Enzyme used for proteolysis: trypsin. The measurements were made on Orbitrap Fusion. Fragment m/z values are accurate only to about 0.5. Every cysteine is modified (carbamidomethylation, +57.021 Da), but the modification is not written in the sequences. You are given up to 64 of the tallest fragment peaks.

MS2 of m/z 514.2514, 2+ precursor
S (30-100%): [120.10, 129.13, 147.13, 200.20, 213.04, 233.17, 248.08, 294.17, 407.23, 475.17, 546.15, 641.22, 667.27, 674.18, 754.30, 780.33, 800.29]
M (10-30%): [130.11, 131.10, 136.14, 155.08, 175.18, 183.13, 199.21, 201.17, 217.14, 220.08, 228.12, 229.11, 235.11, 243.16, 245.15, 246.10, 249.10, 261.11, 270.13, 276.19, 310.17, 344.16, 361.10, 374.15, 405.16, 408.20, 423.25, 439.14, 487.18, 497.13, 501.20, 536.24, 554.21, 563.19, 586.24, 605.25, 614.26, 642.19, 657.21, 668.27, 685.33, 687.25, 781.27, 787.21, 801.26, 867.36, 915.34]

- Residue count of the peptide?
  Number of residues: 8.

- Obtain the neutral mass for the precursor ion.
  Evaluating 2 × (m/z − 1.00728) gives 1026.488 Da.

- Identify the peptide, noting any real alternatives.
    SCIMLEFK (firm)

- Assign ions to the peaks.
  780.33	y6
248.08	b2
667.27	y5
120.10	Imm-F
129.13	y1-H2O
294.17	y2
147.13	y1
781.27	y6 M+1
536.24	y4
668.27	y5 M+1
405.16	y3-H2O
220.08	a2
276.19	y2-H2O
423.25	y3
361.10	b3
605.25	b5

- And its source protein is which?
  Cleavage and polyadenylation specificity factor 73 (Cpsf73, Q9VE51, Drosophila melanogaster), residues 32 to 39.

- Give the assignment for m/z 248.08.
  The annotation at m/z 248.08 is b2, which stands for the first 2 residues (SC), charge 1+.

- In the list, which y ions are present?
  y1, y2, y3, y4, y5 and y6.